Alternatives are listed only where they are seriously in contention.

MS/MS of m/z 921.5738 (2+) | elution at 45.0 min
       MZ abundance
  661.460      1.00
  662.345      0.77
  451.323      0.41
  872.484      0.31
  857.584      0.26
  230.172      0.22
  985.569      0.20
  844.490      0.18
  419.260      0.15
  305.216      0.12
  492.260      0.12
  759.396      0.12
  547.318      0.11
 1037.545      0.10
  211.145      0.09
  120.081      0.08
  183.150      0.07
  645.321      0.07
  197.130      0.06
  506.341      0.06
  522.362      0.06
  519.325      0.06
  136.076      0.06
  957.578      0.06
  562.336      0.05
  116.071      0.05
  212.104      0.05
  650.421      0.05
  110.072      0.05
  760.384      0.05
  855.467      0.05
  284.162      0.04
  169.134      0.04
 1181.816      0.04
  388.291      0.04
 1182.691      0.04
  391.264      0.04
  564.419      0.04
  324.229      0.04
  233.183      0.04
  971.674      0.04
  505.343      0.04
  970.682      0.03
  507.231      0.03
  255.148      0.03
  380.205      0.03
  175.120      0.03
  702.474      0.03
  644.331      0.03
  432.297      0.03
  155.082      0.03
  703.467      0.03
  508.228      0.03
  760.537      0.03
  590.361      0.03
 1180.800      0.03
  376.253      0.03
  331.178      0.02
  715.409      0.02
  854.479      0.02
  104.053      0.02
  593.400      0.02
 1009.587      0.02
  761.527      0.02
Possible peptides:
- [+304.2071]-NQDPIIPVPLK[+304.2071], almost certain
Mass error: +3.2 ppm | Bonds covered: 9 of 10 | Organism: Mus musculus | Order taken from the database: P9-L10
Fragment matches: 169.13 (PV-CO internal), 183.15 (PI-CO internal), 197.13 (PV internal), 211.15 (PI internal), 305.22 (tag ion), 324.23 (PII internal), 391.26 (a1), 419.26 (b1), 451.32 (y1), 519.33 (a2), 547.32 (b2), 644.33 (b3-H2O), 645.32 (b3-NH3), 661.46 (y3), 662.35 (b3), 759.40 (b4), 760.54 (y4), 844.49 (a5), 854.48 (b5-H2O), 855.47 (b5-NH3), 857.58 (y5), 872.48 (b5), 957.58 (a6), 985.57 (b6), 1180.80 (y8)

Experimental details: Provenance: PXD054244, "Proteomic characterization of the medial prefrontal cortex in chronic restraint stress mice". Source species: Mus musculus. Experimental condition: material: medial prefrontal cortex. Protein digestion was performed with trypsin. The mass spectrometer was Orbitrap Fusion Lumos.